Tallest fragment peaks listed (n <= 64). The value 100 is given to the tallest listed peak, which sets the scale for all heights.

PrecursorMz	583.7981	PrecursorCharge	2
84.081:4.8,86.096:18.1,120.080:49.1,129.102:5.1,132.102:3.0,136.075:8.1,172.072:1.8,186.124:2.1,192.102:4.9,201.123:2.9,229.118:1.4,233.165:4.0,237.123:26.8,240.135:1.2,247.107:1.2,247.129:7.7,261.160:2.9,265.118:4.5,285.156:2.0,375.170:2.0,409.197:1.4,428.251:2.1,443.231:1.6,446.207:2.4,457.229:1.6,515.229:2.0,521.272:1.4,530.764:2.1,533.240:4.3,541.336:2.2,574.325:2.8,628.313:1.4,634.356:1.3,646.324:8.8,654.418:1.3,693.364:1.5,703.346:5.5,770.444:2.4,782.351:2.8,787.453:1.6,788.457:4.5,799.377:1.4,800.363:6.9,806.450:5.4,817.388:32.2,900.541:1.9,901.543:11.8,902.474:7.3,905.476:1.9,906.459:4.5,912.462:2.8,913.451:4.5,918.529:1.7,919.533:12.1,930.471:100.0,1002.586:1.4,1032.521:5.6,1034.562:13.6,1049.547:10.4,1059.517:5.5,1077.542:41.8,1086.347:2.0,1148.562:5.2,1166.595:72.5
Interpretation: KMDASLGNLFA - almost certain, 99%
Modified residues: none | Theoretical neutral mass: 1165.5801 Da | Error: +1.3 ppm | Matched intensity: 76% | Cleavages seen: 8 of 10 | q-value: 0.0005 | Protein: Protein FAM3C (FAM3C, Q92520) | Location: 30-40 | Measured neutral mass: 1165.582 Da
Marked peaks: imm(K-NH3) (84.081) | imm(L/I) (86.096) | imm(F) (120.080) | int(GN) (172.072) | int(SL) (201.123) | int(LF-CO) (233.165) | y2+ (237.123) | int(LF) (261.160) | int(LGN) (285.156) | b3+ (375.170) | b8++ (409.197) | b4+ (446.207) | b9-NH3++ (457.229) | b5-H2O+ (515.229) | y5+ (521.272) | b10-NH3++ (530.764) | b5+ (533.240) | b6-H2O+ (628.313) | y6+ (634.356) | b6+ (646.324) | b7+ (703.346) | b8-H2O+ (799.377) | b8-NH3+ (800.363) | b8+ (817.388) | a9+ (902.474) | b9-H2O+ (912.462) | b9-NH3+ (913.451) | b9+ (930.471) | a10+ (1049.547) | b10+ (1077.542) | prec+ (1166.595)

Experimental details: The sample material stems from Homo sapiens. Sample details: run type: fraction series; strain: SK-N-MC expressing HLA-A*02:01; material: cells; health: Ewing sarcoma; treatment: untreated; extract: HLA class I peptides (bb7.2 immunoprecipitation); fraction: 8. Which protease was used? None; the peptides were measured undigested. These spectra were measured on Orbitrap Fusion.